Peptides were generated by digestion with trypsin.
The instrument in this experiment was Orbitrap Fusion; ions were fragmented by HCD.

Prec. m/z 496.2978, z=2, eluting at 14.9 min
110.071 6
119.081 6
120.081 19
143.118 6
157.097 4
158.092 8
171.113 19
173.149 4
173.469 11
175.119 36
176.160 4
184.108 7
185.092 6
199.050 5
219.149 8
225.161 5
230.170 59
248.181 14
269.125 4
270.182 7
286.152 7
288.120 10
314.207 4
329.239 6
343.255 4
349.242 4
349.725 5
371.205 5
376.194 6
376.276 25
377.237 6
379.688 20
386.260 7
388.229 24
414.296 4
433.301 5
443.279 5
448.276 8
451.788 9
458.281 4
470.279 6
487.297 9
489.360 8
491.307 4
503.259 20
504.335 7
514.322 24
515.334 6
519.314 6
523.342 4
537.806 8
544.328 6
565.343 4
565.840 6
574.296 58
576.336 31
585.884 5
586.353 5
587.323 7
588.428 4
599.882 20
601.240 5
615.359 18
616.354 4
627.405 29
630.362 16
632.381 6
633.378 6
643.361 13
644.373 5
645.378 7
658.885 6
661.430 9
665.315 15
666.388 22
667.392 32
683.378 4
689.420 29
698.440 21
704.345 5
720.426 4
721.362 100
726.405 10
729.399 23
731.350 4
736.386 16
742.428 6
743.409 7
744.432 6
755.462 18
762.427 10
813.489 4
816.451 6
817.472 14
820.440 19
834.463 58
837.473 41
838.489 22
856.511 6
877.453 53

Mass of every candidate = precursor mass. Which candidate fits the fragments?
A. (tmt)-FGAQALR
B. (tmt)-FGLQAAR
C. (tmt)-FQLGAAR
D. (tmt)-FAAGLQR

Option D. b and y ions matched to peaks: 5 for A, 4 for B, 5 for C and 8 for D.

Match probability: 95%
Matched peaks: 230.170 tag ion | 175.119 y1 | 576.336 b4 | 689.420 b5 | 120.081 immonium F | 615.359 y6 | 817.472 b6 | 661.430 a5 | 487.297 p-H2O++ | 158.092 y1-NH3 | 448.276 b2 | 286.152 y2-NH3 | 519.314 b3 | 377.237 b1 | 349.242 a1